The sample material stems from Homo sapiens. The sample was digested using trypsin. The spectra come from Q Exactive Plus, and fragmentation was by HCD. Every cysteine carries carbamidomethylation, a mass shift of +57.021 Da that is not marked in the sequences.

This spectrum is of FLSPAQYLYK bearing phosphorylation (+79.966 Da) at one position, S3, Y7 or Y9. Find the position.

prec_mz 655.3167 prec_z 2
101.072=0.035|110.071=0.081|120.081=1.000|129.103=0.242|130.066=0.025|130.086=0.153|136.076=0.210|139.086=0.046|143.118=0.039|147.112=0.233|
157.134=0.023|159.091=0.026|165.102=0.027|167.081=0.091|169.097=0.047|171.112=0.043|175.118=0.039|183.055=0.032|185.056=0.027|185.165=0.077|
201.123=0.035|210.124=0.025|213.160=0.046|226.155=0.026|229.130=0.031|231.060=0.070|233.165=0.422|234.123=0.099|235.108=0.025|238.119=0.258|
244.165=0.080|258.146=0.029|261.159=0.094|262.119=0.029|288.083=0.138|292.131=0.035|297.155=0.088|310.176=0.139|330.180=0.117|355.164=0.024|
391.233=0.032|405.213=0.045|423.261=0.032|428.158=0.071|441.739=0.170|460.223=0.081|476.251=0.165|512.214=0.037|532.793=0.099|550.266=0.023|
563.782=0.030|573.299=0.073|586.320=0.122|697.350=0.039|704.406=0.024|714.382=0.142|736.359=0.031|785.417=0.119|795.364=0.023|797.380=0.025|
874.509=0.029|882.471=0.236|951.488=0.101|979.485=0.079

Assigned site S3: FLS(ph)PAQYLYK. What is seen for y7^2+ at 441.739, y5 at 714.382 and y7 at 882.471 fits S3 and does not fit Y7. The assignment to S3 agrees with y7^2+ at 441.739, y5 at 714.382 and y7 at 882.471, while the assignment to Y9 does not.

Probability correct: 0.99
Explained peaks: {"147.112": "y1 +K", "310.176": "y2 +Y", "423.261": "y3 +L", "586.320": "y4 +Y", "714.382": "y5 +Q", "785.417": "y6 +A", "882.471": "y7 +P", "441.739": "y7^2+", "261.159": "b2 +FL", "428.158": "b3 +S(ph)", "129.103": "y1-18", "130.086": "y1-17", "697.350": "y5-17", "951.488": "y8-98", "476.251": "y8-98^2+", "532.793": "y9-98^2+", "330.180": "b3-98", "233.165": "a2", "169.097": "PA internal", "292.131": "QY internal", "297.155": "PAQ internal", "405.213": "QYL internal", "573.299": "PAQYL internal", "101.072": "imm(Q)", "120.081": "imm(F)", "136.076": "imm(Y)"}